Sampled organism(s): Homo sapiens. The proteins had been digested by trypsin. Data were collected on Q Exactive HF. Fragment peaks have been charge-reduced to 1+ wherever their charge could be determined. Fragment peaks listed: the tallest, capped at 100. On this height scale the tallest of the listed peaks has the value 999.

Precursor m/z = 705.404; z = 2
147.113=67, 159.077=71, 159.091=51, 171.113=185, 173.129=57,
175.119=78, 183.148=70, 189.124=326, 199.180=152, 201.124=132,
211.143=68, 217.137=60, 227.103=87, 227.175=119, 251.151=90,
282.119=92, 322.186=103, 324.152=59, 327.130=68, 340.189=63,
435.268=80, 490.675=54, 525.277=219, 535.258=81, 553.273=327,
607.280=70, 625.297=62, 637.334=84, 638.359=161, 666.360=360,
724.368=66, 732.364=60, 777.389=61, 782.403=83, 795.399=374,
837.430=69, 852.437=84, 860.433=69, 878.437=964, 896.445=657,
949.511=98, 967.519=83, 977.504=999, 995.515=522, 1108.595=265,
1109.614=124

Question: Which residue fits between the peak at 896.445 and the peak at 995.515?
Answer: Gap 99.070: valine (V), residue mass 99.068.

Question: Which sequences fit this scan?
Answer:
1. SALSGHLETVILGL, 0.99

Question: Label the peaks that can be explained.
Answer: b10-H2O at 977.504, b9-H2O at 878.437, b9 at 896.445, b10 at 995.515, b8 at 795.399, b7 at 666.360, b6 at 553.273, y2 at 189.124, b11 at 1108.595, a6 at 525.277, y2-H2O at 171.113, a7 at 638.359, IL-CO internal at 199.180, LS internal at 201.124, IL internal at 227.175, SGH internal at 282.119, HL internal at 251.151, a10 at 967.519, b6-H2O at 535.258, b2 at 159.077, b8-H2O at 777.389, LS-CO internal at 173.129

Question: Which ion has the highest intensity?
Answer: The signal at m/z 977.504 corresponds to b10-H2O, namely the first 10 residues (SALSGHLETV), charge 1+ after loss of water.

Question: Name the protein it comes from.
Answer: Annexin A2 (ANXA2, P07355), residues 89 to 102; it is shared, with other genes numbering 1.

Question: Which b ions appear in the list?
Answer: b2, b6, b7, b8, b9, b10 and b11.